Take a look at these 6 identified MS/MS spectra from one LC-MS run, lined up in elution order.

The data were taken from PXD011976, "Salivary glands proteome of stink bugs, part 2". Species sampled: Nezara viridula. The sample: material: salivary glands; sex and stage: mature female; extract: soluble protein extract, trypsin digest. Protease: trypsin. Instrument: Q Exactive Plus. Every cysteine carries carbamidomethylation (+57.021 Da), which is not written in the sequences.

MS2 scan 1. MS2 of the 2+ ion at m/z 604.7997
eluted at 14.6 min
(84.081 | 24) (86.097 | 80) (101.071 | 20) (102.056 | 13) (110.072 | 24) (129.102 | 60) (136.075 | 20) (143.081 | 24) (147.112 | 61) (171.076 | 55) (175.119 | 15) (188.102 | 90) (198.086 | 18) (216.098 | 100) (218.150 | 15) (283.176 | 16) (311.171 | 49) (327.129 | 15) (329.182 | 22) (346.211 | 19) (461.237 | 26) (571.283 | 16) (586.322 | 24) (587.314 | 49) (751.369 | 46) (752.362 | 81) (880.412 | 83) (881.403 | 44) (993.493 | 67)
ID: NTLEYQNQAK, high
PTMs: none
Theoretical neutral mass: 1207.5833 Da
Intensity explained: 68%
Protein match: Uncharacterized protein (NEZAVI_LOCUS2728, A0A9P0E8G3)
Residues whose order the peaks leave open: N1-T2, Y5-N7
Marked peaks:
84.081 Imm-K-NH3
86.097 Imm-L/I
101.071 Imm-Q
102.056 Imm-E
129.102 y1-H2O
136.075 Imm-Y
147.112 y1
188.102 a2
198.086 b2-H2O
216.098 b2
218.150 y2
311.171 b3-H2O
329.182 b3
346.211 y3
571.283 y5-NH3
751.369 y6
880.412 y7
993.493 y8

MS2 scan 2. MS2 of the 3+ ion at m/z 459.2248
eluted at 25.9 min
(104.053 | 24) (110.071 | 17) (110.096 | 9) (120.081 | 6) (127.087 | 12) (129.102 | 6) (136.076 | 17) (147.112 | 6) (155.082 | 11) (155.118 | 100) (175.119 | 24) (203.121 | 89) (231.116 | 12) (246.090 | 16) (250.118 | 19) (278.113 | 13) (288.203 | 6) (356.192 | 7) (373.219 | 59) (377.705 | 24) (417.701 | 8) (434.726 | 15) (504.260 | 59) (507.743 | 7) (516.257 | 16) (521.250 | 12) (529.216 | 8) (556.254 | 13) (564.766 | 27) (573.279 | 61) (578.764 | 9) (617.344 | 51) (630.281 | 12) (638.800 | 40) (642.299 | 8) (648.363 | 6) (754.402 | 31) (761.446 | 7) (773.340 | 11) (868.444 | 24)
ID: VMNYNHLMPTR, high
PTMs: none
Theoretical neutral mass: 1374.6537 Da
Intensity explained: 75%
Protein match: 60S ribosomal protein L27 (NEZAVI_LOCUS5733, A0A9P0H4Z8)
Residues whose order the peaks leave open: P9-T10
Marked peaks:
104.053 Imm-M
110.071 Imm-H
136.076 Imm-Y
175.119 y1
203.121 a2
231.116 b2
246.090 internal MN
250.118 internal NY-CO
278.113 internal NY
356.192 y3-NH3
373.219 y3
377.705 y6^2
434.726 y7^2
504.260 y4
507.743 y8-NH3^2
516.257 y8^2
529.216 internal NYNH
564.766 y9-NH3^2
573.279 y9^2
617.344 y5
630.281 y10-NH3^2
638.800 y10^2
754.402 y6
868.444 y7

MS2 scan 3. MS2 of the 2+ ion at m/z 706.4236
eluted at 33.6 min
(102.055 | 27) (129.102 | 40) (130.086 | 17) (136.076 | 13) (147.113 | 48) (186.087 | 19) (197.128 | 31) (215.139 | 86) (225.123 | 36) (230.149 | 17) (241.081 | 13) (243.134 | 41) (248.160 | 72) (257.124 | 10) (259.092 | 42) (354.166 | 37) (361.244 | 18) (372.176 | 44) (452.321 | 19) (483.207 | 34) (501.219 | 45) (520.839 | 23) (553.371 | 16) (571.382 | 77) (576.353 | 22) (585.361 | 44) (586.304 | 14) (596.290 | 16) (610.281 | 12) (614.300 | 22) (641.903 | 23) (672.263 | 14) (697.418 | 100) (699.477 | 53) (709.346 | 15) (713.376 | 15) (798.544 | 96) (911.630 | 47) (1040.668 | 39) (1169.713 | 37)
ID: ELEEIVKPIITK, high
PTMs: none
Theoretical neutral mass: 1410.8334 Da
Intensity explained: 91%
Protein match: Endoplasmic reticulum chaperone BIP (NEZAVI_LOCUS11032, A0A9P0HHD9)
Residues whose order the peaks leave open: P8-I9
Marked peaks:
102.055 a1
129.102 y1-H2O
130.086 y1-NH3
147.113 y1
215.139 a2
225.123 b2-H2O
230.149 y2-H2O
241.081 internal EE-H2O
243.134 b2
248.160 y2
259.092 internal EE
354.166 b3-H2O
361.244 y3
372.176 b3
452.321 internal KPII
483.207 b4-H2O
501.219 b4
520.839 y9^2
553.371 y5-H2O
571.382 y5
576.353 y10-H2O^2
585.361 y10^2
596.290 b5-H2O
614.300 b5
641.903 y11^2
697.418 p-H2O^2
699.477 y6
713.376 b6
798.544 y7
911.630 y8
1040.668 y9
1169.713 y10

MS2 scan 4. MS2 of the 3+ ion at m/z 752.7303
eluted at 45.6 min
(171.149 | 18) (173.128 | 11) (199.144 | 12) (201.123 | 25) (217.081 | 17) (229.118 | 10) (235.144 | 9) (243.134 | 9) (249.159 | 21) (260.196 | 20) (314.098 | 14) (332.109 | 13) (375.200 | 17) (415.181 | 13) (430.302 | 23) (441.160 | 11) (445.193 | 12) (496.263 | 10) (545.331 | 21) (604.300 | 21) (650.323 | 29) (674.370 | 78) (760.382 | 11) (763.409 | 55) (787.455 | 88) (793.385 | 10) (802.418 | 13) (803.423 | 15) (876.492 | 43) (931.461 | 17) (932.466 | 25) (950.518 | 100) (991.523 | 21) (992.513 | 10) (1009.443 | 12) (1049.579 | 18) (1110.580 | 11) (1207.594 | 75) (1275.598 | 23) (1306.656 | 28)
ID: VVNAHEIIDTDVYIEDGIIK, high
PTMs: none
Theoretical neutral mass: 2255.1685 Da
Intensity explained: 78%
Protein match: dihydropyrimidinase (NEZAVI_LOCUS3907, A0A9P0EAR1)
Residues whose order the peaks leave open: N3-E6, T10-D11, G17-I18, I19-K20
Marked peaks:
171.149 a2
199.144 b2
201.123 internal ID-CO
217.081 internal DT
229.118 internal ID
243.134 internal EI
260.196 y2
314.098 internal DTD-H2O
332.109 internal DTD
415.181 internal IEDG
430.302 y4
445.193 internal IDTD
496.263 b9^2
545.331 y5
604.300 b11^2
650.323 b6
674.370 y6
763.409 b7
787.455 y7
876.492 b8
950.518 y8
991.523 b9
1049.579 y9
1207.594 b11
1306.656 b12

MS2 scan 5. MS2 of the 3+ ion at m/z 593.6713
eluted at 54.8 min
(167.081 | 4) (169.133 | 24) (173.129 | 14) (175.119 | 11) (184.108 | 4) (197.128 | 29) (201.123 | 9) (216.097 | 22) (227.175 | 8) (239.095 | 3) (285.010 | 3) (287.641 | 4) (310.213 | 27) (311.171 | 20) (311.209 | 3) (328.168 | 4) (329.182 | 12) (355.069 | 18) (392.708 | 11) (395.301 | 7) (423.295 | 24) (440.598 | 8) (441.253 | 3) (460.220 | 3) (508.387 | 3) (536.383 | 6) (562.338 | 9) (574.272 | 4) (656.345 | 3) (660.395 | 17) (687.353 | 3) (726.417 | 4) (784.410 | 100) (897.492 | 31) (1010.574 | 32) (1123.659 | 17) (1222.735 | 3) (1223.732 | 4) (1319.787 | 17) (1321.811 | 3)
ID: ISQMPVILLPLHFDR, high
PTMs: none
Theoretical neutral mass: 1777.9913 Da
Intensity explained: 89%
Protein match: GMP synthase (glutamine-hydrolyzing) (NEZAVI_LOCUS15272, A0A9P0HT90)
Residues whose order the peaks leave open: I1-S2, H12-D14
Marked peaks:
169.133 internal PV-CO
173.129 a2
175.119 y1
197.128 internal PV
201.123 b2
216.097 internal SQ
227.175 internal IL
287.641 y4^2
310.213 internal PVI
311.171 b3-H2O
328.168 internal MPV
329.182 b3
392.708 y6^2
423.295 internal PVIL
441.253 internal MPVI
460.220 b4
536.383 internal PVILL
562.338 y9^2
574.272 y4
656.345 b6
660.395 y11^2
687.353 y5
784.410 y6
897.492 y7
1010.574 y8
1123.659 y9
1222.735 y10
1223.732 y10 13C
1319.787 y11

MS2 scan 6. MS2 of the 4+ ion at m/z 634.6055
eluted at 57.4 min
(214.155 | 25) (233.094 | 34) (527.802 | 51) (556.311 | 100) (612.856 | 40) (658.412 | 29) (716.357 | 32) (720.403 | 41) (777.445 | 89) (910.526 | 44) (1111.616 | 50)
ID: QITEMLPGILSQLGPEGLNQLKR, fairly high
PTMs: none
Theoretical neutral mass: 2534.3890 Da
Intensity explained: 77%
Protein match: Transcription factor BTF3 (NEZAVI_LOCUS12639, A0A9P0MUR0)
Residues whose order the peaks leave open: Q1-L6, P7-L10, S11-Q12, P15-L18, N19-R23
Marked peaks:
214.155 a2
527.802 y9^2
556.311 y10^2
612.856 y11^2
658.412 y5
716.357 b6
720.403 y13^2
910.526 y17^2
1111.616 y10